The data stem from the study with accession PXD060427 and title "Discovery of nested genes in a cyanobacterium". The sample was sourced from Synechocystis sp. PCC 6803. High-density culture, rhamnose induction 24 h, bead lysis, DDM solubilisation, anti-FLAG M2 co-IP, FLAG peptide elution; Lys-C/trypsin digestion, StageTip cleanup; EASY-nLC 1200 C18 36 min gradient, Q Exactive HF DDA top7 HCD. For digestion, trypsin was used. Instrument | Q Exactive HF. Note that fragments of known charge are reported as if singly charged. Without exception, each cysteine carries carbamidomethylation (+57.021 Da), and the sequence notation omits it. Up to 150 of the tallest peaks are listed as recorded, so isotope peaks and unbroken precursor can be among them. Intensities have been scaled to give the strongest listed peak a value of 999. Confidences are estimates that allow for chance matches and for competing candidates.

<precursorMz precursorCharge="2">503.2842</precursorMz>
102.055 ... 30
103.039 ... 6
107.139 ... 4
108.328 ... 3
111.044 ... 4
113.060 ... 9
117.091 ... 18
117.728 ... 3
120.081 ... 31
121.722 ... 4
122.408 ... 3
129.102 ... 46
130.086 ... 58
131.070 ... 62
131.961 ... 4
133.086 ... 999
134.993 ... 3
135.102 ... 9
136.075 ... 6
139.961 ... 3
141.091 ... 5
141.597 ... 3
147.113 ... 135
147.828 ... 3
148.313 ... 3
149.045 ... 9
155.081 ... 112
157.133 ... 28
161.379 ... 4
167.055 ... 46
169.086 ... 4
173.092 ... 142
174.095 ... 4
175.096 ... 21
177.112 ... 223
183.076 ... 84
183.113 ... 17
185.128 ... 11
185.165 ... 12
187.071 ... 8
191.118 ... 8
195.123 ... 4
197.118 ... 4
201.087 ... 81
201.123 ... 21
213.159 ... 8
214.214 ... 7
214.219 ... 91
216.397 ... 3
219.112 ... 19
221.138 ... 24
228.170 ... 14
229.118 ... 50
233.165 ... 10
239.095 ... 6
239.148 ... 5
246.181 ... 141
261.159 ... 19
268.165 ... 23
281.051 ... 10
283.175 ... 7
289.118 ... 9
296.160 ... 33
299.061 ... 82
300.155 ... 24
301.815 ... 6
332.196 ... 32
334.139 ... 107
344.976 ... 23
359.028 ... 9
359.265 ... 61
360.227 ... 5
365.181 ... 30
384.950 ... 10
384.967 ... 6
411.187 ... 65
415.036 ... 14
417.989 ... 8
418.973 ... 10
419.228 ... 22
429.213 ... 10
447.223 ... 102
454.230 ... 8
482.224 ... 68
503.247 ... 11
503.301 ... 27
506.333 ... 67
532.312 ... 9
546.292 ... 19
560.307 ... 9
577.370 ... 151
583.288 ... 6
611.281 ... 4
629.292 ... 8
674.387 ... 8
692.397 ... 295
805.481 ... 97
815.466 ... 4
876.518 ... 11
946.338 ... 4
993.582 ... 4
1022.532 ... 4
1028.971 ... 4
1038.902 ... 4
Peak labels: 102.055 is a1 | 120.081 is immonium F | 129.102 is y1-H2O | 130.086 is y1-NH3 | 147.113 is y1 | 173.092 is a2 | 174.095 is a2 isotope | 183.076 is b2-H2O | 201.087 is b2 | 228.170 is y2-H2O | 246.181 is y2 | 296.160 is b3-H2O | 300.155 is ALD internal | 332.196 is AFI internal | 334.139 is DAF internal | 359.265 is y3 | 360.227 is FIV internal | 411.187 is b4-H2O | 447.223 is LDAF internal | 482.224 is b5-H2O | 506.333 is y4 | 577.370 is y5 | 629.292 is b6-H2O | 674.387 is y6-H2O | 692.397 is y6 | 805.481 is y7 | 876.518 is y8
Peptide call: EALDAFIVK (near certain)
Mods: none
Share of listed intensity explained: 45%
Bond coverage: 8 of 8
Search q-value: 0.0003
Source protein: Argininosuccinate synthase (argG, P77973)
Taxon: Synechocystis sp.